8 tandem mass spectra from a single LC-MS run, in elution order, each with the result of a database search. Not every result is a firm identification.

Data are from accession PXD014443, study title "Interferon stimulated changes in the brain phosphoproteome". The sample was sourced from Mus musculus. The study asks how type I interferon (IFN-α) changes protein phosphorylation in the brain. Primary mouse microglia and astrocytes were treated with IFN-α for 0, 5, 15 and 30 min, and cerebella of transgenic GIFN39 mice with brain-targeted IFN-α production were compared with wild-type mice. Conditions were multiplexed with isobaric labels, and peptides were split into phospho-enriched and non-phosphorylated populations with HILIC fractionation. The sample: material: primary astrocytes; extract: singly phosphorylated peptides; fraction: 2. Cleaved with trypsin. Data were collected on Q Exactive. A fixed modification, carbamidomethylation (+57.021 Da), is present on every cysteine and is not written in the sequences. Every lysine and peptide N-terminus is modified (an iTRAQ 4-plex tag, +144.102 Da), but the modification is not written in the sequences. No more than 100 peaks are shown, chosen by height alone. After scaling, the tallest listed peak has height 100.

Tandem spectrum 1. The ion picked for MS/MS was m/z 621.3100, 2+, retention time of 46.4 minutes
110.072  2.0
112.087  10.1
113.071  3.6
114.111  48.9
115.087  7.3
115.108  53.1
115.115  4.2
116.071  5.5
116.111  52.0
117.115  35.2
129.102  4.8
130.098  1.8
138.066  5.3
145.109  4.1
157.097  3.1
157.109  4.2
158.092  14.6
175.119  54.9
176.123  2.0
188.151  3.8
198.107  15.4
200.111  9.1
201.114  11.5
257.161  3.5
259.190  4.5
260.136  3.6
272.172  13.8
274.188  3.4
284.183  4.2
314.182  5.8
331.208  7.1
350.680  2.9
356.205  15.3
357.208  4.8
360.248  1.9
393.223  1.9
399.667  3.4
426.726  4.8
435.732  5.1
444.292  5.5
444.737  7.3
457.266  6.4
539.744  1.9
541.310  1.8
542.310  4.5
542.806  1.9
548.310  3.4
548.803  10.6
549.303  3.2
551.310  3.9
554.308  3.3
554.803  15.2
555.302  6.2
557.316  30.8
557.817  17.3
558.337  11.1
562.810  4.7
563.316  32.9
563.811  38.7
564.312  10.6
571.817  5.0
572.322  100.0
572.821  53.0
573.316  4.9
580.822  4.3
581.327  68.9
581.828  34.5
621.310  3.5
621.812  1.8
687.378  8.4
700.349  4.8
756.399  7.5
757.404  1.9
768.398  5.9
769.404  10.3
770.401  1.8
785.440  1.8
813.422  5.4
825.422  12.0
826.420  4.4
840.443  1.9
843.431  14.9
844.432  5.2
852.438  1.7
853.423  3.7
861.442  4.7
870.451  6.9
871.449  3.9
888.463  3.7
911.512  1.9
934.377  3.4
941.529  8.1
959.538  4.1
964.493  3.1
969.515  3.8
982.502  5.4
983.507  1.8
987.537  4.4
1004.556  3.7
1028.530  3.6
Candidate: RSS(ph)ENLGVR [strong, 90%]; or RS(ph)SENLGVR [very weak, 5%]
Modified residues: phosphorylation on S3
Error: +0.6 ppm
Share of listed intensity explained: 51%
Protein: Ninein-like protein (Ninl, Q6ZQ12)
Position in protein: 939-947
Fragment annotation under the best match: 572.322 = precursor-H3PO4 2+; 175.119 = y1; 115.108 = reporter; 572.821 = precursor-H3PO4 2+ M+1; 116.111 = reporter; 114.111 = reporter; 117.115 = reporter; 843.431 = y8-H3PO4; 158.092 = y1-NH3; 558.337 = y5; 112.087 = imm R-NH3; 687.378 = y6; 756.399 = y7-H3PO4; 331.208 = y3; 870.451 = b7-H3PO4; 457.266 = b3-H3PO4; 314.182 = y3-NH3; 444.292 = y4; 844.432 = y8-H3PO4 M+1; 435.732 = b7-H3PO4 2+; 700.349 = b5-H3PO4; 115.115 = reporter; 157.109 = y1-H2O; 145.109 = cleaved tag; 871.449 = b7-H3PO4 M+1; 969.515 = b8-H3PO4; 257.161 = y2-NH3; 621.310 = precursor 2+; 399.667 = b5 2+; 274.188 = y2; 350.680 = b5-H3PO4 2+; 176.123 = y1 M+1; 360.248 = a2; 757.404 = y7-H3PO4 M+1; 541.310 = y5-NH3; 621.812 = precursor 2+ M+1

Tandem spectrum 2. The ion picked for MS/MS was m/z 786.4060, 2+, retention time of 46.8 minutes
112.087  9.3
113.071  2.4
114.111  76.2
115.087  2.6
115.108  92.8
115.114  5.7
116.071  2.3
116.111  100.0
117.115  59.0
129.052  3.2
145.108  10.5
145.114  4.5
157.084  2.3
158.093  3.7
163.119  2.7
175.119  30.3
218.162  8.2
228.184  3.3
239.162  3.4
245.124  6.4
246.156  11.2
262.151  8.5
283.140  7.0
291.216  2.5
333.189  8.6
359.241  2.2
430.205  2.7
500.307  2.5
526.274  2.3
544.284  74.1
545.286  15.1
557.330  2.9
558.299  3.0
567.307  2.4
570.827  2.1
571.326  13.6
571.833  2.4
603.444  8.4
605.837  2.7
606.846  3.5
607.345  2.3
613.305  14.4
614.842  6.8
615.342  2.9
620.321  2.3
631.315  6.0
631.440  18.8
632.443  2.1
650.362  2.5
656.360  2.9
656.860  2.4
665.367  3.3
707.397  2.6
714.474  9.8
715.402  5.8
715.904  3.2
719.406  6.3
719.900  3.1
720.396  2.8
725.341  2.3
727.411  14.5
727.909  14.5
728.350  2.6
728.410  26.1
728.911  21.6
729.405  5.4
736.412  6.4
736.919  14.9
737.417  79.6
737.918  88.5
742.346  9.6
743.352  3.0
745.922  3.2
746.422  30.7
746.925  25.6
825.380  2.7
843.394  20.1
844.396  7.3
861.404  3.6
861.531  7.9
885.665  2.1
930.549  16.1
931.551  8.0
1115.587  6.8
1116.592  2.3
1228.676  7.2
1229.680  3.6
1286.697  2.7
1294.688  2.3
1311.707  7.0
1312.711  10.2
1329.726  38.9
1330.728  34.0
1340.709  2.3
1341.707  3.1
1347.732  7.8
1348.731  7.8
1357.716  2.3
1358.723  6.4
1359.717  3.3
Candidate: TLKTES(ph)PNASR [very strong, 99%]
Modified residues: phosphorylation on S6
Error: +0.9 ppm
Share of listed intensity explained: 70%
Protein: Bridge-like lipid transfer protein family member 1 (Bltp1, A2AAE1)
Position in protein: 3889-3899
Fragment annotation: 116.111 = reporter; 115.108 = reporter; 737.918 = precursor-H3PO4 2+ M+1; 737.417 = precursor-H3PO4 2+; 114.111 = reporter; 544.284 = y5; 117.115 = reporter; 175.119 = y1; 843.394 = y8-H3PO4; 631.440 = b3; 930.549 = b6-H3PO4; 545.286 = y5 M+1; 613.305 = y6-H3PO4; 571.326 = b8-H3PO4 2+; 246.156 = b1; 145.108 = cleaved tag; 714.474 = b4-H2O; 742.346 = y7-H3PO4; 112.087 = imm R-NH3; 333.189 = y3; 262.151 = y2; 603.444 = a3; 218.162 = a1; 931.551 = b6-H3PO4 M+1; 861.531 = b5; 844.396 = y8-H3PO4 M+1; 1228.676 = y10-H3PO4; 283.140 = internal-PNA; 614.842 = y10-H3PO4 2+; 1115.587 = y9-H3PO4; 245.124 = y2-NH3; 115.114 = reporter; 158.093 = y1-NH3; 1229.680 = y10-H3PO4 M+1; 606.846 = b9-H3PO4 2+; 558.299 = y9-H3PO4 2+; 743.352 = y7-H3PO4 M+1; 615.342 = y10-H3PO4 2+ M+1; 430.205 = y4-NH3; 650.362 = b10-H3PO4 2+; 571.833 = b8-H3PO4 2+ M+1; 607.345 = b9-H3PO4 2+ M+1; 620.321 = b8 2+; 1116.592 = y9-H3PO4 M+1; 526.274 = y5-H2O; 359.241 = b2; 632.443 = b3 M+1

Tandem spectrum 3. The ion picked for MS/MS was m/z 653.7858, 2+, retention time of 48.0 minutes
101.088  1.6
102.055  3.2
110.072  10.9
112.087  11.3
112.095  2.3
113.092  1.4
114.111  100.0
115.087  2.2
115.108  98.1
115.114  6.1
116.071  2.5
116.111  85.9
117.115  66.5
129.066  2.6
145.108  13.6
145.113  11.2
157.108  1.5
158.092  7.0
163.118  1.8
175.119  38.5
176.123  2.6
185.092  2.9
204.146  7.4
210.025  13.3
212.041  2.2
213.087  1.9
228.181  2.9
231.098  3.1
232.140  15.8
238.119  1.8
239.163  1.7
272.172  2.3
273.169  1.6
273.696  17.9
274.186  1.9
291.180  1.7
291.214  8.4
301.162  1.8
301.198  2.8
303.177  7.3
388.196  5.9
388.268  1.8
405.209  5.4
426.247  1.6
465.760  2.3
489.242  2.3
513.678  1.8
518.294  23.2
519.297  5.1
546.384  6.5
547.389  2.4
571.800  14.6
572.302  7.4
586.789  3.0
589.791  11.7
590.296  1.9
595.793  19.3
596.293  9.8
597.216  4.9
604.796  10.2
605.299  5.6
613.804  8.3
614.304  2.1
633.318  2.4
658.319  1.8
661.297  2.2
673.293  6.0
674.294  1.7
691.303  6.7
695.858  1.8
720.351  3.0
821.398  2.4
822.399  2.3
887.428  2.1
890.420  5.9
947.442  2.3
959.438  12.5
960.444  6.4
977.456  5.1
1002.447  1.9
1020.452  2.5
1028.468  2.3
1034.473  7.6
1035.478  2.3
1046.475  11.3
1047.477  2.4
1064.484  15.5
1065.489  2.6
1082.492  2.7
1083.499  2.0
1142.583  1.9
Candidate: SSS(ph)TSDITER [moderate, 80%]; or SS(ph)STSDITER [very weak, 15%]
Protein: Ral GTPase-activating protein subunit alpha-2 (Ralgapa2, A3KGS3)
Position in protein: 763-772
Fragment annotation under the best match: 114.111 = reporter; 115.108 = reporter; 116.111 = reporter; 117.115 = reporter; 175.119 = y1; 518.294 = y4; 232.140 = b1; 145.108 = cleaved tag; 112.087 = imm R-NH3; 604.796 = precursor-H3PO4 2+; 1034.473 = b9-H3PO4; 204.146 = a1; 158.092 = y1-NH3; 691.303 = b6-H3PO4; 115.114 = reporter; 890.420 = y8-H3PO4; 388.196 = b3-H3PO4; 605.299 = precursor-H3PO4 2+ M+1; 405.209 = y3; 519.297 = y4 M+1; 977.456 = y9-H3PO4; 102.055 = imm E; 720.351 = y6; 176.123 = y1 M+1; 821.398 = y7; 633.318 = y5; 822.399 = y7 M+1; 1035.478 = b9-H3PO4 M+1; 489.242 = b4-H3PO4; 301.162 = b2-H2O; 291.180 = a2; 157.108 = y1-H2O; 113.092 = imm R-NH3 M+1

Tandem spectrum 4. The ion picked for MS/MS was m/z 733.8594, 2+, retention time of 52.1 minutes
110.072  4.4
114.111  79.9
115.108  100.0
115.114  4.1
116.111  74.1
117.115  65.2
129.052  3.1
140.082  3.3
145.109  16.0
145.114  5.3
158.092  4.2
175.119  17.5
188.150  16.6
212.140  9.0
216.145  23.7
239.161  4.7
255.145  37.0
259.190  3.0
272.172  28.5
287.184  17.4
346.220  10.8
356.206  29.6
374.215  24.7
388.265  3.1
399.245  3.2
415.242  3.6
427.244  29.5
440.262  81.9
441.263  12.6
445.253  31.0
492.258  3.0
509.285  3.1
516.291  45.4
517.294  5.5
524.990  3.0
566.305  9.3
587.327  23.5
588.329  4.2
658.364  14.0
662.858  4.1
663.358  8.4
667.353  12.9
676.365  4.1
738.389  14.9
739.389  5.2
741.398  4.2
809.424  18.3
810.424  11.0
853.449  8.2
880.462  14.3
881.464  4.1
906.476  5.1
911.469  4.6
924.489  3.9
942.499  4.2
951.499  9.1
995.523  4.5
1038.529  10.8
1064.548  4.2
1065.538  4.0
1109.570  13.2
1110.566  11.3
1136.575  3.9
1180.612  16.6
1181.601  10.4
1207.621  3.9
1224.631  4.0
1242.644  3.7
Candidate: AASAAAAT(ph)TSPAPR [weak, 45%]; or AASAAAATTS(ph)PAPR [very weak, 35%]; or AASAAAATT(ph)SPAPR [very weak, 15%]
Fragment annotation under the best match: 115.108 = reporter; 440.262 = y4; 114.111 = reporter; 116.111 = reporter; 117.115 = reporter; 516.291 = b5; 255.145 = y2-NH3; 445.253 = b4; 356.206 = b3-H2O; 427.244 = b4-H2O; 272.172 = y2; 374.215 = b3; 216.145 = b1; 587.327 = b6; 175.119 = y1; 287.184 = b2; 188.150 = a1; 145.109 = cleaved tag; 658.364 = b7; 441.263 = y4 M+1; 346.220 = a3; 853.449 = y9-H3PO4; 517.294 = b5 M+1; 995.523 = y11-H3PO4; 588.329 = b6 M+1; 158.092 = y1-NH3; 741.398 = b8-H3PO4; 115.114 = reporter; 924.489 = y10-H3PO4; 509.285 = y5-H2O; 259.190 = a2

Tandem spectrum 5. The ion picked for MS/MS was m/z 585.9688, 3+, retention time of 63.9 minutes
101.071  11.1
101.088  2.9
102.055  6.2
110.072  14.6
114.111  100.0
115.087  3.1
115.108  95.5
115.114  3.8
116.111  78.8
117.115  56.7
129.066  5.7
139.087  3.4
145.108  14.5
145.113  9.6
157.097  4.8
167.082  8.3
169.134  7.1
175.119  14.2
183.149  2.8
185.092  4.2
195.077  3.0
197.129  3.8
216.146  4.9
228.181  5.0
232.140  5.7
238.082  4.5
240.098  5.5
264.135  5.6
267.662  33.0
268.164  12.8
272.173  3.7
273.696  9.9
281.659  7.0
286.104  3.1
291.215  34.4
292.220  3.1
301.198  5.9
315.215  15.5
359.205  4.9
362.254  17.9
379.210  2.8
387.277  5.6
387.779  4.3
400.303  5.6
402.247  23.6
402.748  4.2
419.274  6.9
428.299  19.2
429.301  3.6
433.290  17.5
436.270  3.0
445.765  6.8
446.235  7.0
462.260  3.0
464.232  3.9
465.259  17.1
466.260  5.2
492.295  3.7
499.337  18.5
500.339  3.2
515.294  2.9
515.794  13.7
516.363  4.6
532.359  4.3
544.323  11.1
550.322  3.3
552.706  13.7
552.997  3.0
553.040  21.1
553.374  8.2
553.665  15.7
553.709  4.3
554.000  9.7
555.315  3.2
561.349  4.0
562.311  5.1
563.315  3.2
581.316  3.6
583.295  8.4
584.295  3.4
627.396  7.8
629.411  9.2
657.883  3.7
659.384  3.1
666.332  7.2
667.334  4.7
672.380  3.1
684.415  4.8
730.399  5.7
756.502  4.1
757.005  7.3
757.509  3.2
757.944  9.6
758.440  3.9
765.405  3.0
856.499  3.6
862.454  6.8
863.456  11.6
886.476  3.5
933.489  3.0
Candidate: AVLAQGQS(ph)SEQAAK [weak, 60%]; or AVLAQGQSS(ph)EQAAK [very weak, 35%]
Protein: Protein deacetylase HDAC6 (Hdac6, Q9Z2V5)
Position in protein: 902-915
Fragment annotation under the best match: 114.111 = reporter; 115.108 = reporter; 116.111 = reporter; 117.115 = reporter; 291.215 = y1; 428.299 = b3; 499.337 = b4; 362.254 = y2; 433.290 = y3; 315.215 = b2; 145.108 = cleaved tag; 544.323 = y4-NH3; 101.071 = imm Q; 627.396 = b5; 102.055 = imm E; 400.303 = a3; 216.146 = b1; 684.415 = b6; 561.349 = y4; 115.114 = reporter; 429.301 = b3 M+1; 500.339 = b4 M+1; 672.380 = y5-H2O; 292.220 = y1 M+1

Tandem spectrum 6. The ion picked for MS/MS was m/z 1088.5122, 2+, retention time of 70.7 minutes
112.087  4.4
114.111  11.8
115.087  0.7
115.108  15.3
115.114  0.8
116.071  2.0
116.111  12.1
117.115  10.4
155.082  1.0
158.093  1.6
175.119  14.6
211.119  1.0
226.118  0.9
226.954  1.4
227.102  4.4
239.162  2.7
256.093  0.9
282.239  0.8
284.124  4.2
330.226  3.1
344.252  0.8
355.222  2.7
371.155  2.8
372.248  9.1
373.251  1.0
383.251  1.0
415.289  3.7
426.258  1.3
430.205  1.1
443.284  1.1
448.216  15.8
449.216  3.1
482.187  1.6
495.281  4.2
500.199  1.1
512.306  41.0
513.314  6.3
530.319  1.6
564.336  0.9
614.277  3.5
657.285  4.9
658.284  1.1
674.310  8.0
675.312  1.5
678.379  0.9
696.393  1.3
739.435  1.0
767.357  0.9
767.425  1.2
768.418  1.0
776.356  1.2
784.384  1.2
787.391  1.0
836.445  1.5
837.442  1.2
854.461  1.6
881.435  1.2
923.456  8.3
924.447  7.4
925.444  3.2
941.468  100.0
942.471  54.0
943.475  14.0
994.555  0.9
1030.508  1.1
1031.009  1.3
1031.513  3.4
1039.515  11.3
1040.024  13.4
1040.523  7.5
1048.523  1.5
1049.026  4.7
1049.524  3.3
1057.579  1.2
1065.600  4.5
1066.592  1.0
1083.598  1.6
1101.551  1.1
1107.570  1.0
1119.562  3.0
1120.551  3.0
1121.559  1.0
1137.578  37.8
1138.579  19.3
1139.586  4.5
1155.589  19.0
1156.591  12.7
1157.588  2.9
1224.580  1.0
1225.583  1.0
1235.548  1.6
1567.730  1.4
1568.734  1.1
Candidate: ARAS(ph)PSASPADPGLPEGSER [moderate, 70%]; or ARASPS(ph)ASPADPGLPEGSER [very weak, 15%]; or ARASPSAS(ph)PADPGLPEGSER [very weak, 10%]
Protein: Regulator of G-protein signaling 20 (Rgs20, Q9QZB1)
Position in protein: 10-29
Fragment annotation under the best match: 941.468 = y9; 942.471 = y9 M+1; 512.306 = b4-H3PO4; 1137.578 = b11-H3PO4; 1138.579 = b11-H3PO4 M+1; 448.216 = y4; 115.108 = reporter; 175.119 = y1; 943.475 = y9 M+2; 1040.024 = precursor-H3PO4 2+ M+1; 116.111 = reporter; 114.111 = reporter; 1039.515 = precursor-H3PO4 2+; 117.115 = reporter; 372.248 = b2; 923.456 = y9-H2O; 674.310 = y6; 1040.523 = precursor-H3PO4 2+ M+2; 924.447 = y9-NH3; 513.314 = b4-H3PO4 M+1; 657.285 = y6-NH3; 1139.586 = b11-H3PO4 M+2; 112.087 = imm R-NH3; 227.102 = internal-PE; 284.124 = internal-PAD; 415.289 = a3; 925.444 = y9-NH3 M+1; 449.216 = y4 M+1; 371.155 = internal-SPAD; 355.222 = b2-NH3; 854.461 = b8-H3PO4; 158.093 = y1-NH3; 1235.548 = b11; 675.312 = y6 M+1; 696.393 = b6-H3PO4; 426.258 = b3-NH3; 776.356 = b6-H2O; 767.425 = b7-H3PO4; 443.284 = b3; 658.284 = y6-NH3 M+1; 430.205 = y4-H2O; 500.199 = internal-PEGSE; 1224.580 = y12; 787.391 = y7; 155.082 = internal-PG; 1225.583 = y12 M+1; 373.251 = b2 M+1; 344.252 = a2; 115.114 = reporter

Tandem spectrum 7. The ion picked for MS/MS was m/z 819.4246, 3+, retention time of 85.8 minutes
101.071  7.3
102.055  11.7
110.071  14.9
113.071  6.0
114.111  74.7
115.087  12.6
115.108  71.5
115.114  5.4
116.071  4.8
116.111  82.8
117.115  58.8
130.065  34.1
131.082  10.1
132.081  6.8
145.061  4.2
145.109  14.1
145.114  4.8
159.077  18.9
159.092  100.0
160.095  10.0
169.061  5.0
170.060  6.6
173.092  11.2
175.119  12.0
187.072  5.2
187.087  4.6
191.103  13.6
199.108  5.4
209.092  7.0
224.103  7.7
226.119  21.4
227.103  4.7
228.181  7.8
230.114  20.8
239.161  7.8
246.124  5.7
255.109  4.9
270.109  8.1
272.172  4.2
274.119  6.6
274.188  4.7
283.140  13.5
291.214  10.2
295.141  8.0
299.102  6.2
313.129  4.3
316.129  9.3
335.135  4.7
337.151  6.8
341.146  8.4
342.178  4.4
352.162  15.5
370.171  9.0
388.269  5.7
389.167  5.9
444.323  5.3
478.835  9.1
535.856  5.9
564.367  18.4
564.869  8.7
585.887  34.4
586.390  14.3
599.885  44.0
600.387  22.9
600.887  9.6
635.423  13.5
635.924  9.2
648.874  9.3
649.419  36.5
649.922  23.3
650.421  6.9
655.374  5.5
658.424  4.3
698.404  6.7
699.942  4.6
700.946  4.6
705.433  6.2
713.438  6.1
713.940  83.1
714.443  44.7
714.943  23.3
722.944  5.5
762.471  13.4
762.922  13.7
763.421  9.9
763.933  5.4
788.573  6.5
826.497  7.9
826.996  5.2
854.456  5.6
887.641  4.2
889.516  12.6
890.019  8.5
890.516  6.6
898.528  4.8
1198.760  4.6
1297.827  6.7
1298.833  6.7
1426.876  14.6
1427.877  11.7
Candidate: VKKVS(ph)NGAVEPQGSWEGTA [very strong, 99%]
Modified residues: phosphorylation on S5
Error: +1.9 ppm
Share of listed intensity explained: 74%
Protein: Protein GPR107 (Gpr107, Q8BUV8)
Position in protein: 533-551
Fragment annotation: 159.092 = imm W; 713.940 = b10-H3PO4 2+; 116.111 = reporter; 114.111 = reporter; 115.108 = reporter; 117.115 = reporter; 714.443 = b10-H3PO4 2+ M+1; 599.885 = b8-H3PO4 2+; 649.419 = b9-H3PO4 2+; 714.943 = b10-H3PO4 2+ M+2; 649.922 = b9-H3PO4 2+ M+1; 600.387 = b8-H3PO4 2+ M+1; 226.119 = internal-PQ; 230.114 = y3-H2O; 159.077 = internal-GT; 564.367 = b7-H3PO4 2+; 1426.876 = b10-H3PO4; 145.109 = cleaved tag; 762.922 = b10 2+; 191.103 = y2; 283.140 = internal-PQG; 762.471 = b11-H3PO4 2+; 102.055 = imm E; 1427.877 = b10-H3PO4 M+1; 173.092 = y2-H2O; 131.082 = internal-GT-CO; 160.095 = imm W M+1; 763.421 = b10 2+ M+1; 600.887 = b8-H3PO4 2+ M+2; 648.874 = b8 2+; 316.129 = internal-WE; 478.835 = b5-H3PO4 2+; 370.171 = internal-PQGS; 564.869 = b7-H3PO4 2+ M+1; 826.497 = b12-H3PO4 2+; 101.071 = imm Q; 209.092 = internal-EP-H2O; 650.421 = b9-H3PO4 2+ M+2; 1297.827 = b9-H3PO4; 1298.833 = b9-H3PO4 M+1; 698.404 = b9 2+; 274.119 = internal-SW; 788.573 = b3; 535.856 = b6-H3PO4 2+; 246.124 = internal-SW-CO; 199.108 = internal-EP-CO; 115.114 = reporter; 444.323 = b4 2+; 187.072 = internal-EG; 826.996 = b12-H3PO4 2+ M+1; 169.061 = internal-EG-H2O; 898.528 = b14-H3PO4 2+; 227.103 = internal-EP; 1198.760 = b8-H3PO4; 342.178 = internal-NGAV; 887.641 = b4; 145.061 = internal-GS

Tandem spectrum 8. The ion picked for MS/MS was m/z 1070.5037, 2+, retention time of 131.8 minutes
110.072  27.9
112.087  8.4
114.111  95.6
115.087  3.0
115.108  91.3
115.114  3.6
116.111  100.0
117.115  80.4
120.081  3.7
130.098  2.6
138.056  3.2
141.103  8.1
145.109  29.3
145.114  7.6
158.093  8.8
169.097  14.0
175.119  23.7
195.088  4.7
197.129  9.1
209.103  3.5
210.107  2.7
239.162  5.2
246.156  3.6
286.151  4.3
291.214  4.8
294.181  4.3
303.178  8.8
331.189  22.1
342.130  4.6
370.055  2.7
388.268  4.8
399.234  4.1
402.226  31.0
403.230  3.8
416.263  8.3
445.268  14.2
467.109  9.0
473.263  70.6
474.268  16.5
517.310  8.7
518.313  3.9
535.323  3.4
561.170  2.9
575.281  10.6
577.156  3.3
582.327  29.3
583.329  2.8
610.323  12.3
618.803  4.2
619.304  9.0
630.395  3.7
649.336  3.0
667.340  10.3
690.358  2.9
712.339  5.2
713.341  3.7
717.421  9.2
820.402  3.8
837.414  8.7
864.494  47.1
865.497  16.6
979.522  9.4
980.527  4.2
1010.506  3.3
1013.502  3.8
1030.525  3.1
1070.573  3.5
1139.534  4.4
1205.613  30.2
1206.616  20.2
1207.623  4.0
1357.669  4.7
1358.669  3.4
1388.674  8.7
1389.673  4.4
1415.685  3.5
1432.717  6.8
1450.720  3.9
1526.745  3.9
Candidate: WAAHGTS(ph)PEDFSLTLGAR [strong, 95%]
Modified residues: phosphorylation on S7
Error: +0.9 ppm
Share of listed intensity explained: 83%
Protein: Pleckstrin homology-like domain family B member 1 (Phldb1, Q6PDH0)
Position in protein: 497-514
Fragment annotation: 116.111 = reporter; 114.111 = reporter; 115.108 = reporter; 117.115 = reporter; 473.263 = b3; 864.494 = y8; 402.226 = b2; 1205.613 = y11; 145.109 = cleaved tag; 582.327 = a4; 110.072 = imm H; 175.119 = y1; 331.189 = b1; 1206.616 = y11 M+1; 865.497 = y8 M+1; 474.268 = b3 M+1; 445.268 = a3; 610.323 = b4; 667.340 = b5; 979.522 = y9; 717.421 = y7; 303.178 = y3; 158.093 = y1-NH3; 837.414 = b7-H3PO4; 517.310 = y5; 112.087 = imm R-NH3; 416.263 = y4; 1432.717 = y14-H3PO4; 195.088 = internal-HG; 342.130 = internal-PED; 286.151 = y3-NH3; 980.527 = y9 M+1; 399.234 = y4-NH3; 1207.623 = y11 M+2; 518.313 = y5 M+1; 403.230 = b2 M+1; 630.395 = y6; 120.081 = imm F; 115.114 = reporter; 246.156 = y2; 209.103 = internal-AH; 649.336 = b5-H2O; 583.329 = a4 M+1